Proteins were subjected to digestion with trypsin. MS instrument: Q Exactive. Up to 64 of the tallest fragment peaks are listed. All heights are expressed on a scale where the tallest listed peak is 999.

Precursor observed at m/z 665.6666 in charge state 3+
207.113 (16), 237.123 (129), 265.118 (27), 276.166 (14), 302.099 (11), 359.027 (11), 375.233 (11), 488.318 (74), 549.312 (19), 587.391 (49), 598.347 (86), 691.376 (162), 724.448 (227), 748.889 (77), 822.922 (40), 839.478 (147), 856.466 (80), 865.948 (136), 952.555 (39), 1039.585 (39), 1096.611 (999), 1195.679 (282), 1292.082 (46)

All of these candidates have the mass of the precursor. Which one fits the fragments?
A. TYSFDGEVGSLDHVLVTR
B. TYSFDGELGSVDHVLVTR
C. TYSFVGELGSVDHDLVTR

Option A: TYSFDGEVGSLDHVLVTR.

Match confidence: firm
Peak identities:
276.166  y2
375.233  y3
488.318  y4
587.391  y5
724.448  y6
839.478  y7
952.555  y8
1039.585  y9
1096.611  y10
1195.679  y11
598.347  y11++
691.376  y13++
748.889  y14++
865.948  y16++
265.118  b2
237.123  a2
302.099  int(DGE)